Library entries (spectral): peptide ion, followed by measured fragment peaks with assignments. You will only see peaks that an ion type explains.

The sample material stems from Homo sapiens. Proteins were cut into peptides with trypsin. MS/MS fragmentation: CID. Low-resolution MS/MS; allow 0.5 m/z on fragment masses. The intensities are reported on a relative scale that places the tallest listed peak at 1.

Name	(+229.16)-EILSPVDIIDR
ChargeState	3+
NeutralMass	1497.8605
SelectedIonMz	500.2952
414.44 | 1.000 [y7++]
672.41 | 0.490 [b4]
434.75 | 0.352 [b6++]
631.21 | 0.345 [y5]
403.22 | 0.316 [y3]
494.34 | 0.267 [p-H2O+++]
376.21 | 0.242 [b5-H2O++]
457.93 | 0.157 [y8++]
632.20 | 0.155 [y5 isotope]
673.41 | 0.154 [b4 isotope]
548.98 | 0.152 [b8++]
385.29 | 0.116 [b5++ or y3-H2O]
585.14 | 0.113 [b3]
516.28 | 0.102 [y4]
983.61 | 0.101 [b7]
605.44 | 0.098 [b9++]
336.68 | 0.093 [b4++]
483.39 | 0.091 [b7-H2O++]
290.20 | 0.069 [y2]
827.34 | 0.066 [y7]
472.24 | 0.056 [b2]
730.46 | 0.040 [y6]
//
Conf.: 0.99